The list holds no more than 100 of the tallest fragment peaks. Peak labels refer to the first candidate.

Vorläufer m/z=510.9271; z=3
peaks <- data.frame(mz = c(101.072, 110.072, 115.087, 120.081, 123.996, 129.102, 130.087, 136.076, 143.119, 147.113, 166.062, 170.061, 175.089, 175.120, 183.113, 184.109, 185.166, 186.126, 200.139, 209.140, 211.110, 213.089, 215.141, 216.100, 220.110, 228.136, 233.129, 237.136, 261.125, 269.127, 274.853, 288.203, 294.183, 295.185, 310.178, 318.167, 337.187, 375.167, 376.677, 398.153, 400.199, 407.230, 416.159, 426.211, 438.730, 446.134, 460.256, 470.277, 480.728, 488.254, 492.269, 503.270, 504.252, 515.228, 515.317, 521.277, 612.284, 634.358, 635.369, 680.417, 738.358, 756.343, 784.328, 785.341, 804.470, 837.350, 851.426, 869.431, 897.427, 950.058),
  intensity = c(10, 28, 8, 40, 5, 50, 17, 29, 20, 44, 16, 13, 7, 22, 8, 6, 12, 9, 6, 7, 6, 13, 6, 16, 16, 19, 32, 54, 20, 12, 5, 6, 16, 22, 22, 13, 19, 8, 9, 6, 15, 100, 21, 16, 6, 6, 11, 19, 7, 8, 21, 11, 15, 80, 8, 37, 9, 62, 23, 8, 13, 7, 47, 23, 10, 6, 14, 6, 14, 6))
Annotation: {"y1 +K": 147.113, "y2 +Y": 310.178, "y3 +P": 407.230, "y4 +N": 521.277, "y5 +L": 634.358, "y7 +GI": 804.470, "y8++ +N[Deamidated]": 460.256, "b2 +VH": 237.136, "b3 +Y": 400.199, "b4 +D": 515.228, "b5 +P": 612.284, "b7 +N[Deamidated]G": 784.328, "b8 +I": 897.427, "y1-H2O": 129.102, "y1-NH3": 130.087, "y4-NH3": 504.252, "a2": 209.140, "LN-CO internal": 200.139, "DP internal": 213.089, "LN internal": 228.136, "PY-CO internal": 233.129, "PY internal": 261.125, "NPY internal": 375.167, "HYD internal": 416.159, "LNPY internal": 488.254, "imm. H": 110.072, "imm. Y": 136.076}
Peptide: VHYDPN[Deamidated]GILNPYK (0.98)
Modified residues: deamidation on N6
Chemical formula: C71H103N17O21
Theoretical neutral mass: 1529.7514 Da
Bonds covered: 11 of 12
Source protein: D-2-hydroxyglutarate--pyruvate transhydrogenase DLD2 (DLD2, P46681)
Location: 516-528
Organism: Saccharomyces cerevisiae
Precursor neutral mass: 1529.759 Da
Residues whose order the peaks leave open: V1-H2

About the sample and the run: The origin of the sample is Saccharomyces cerevisiae. Recorded for this sample: material: mitochondria; genotype: wild type; method: Orbitrap Exploris 480, DDA positive mode. For digestion, trypsin was used. Peptides were fragmented with HCD.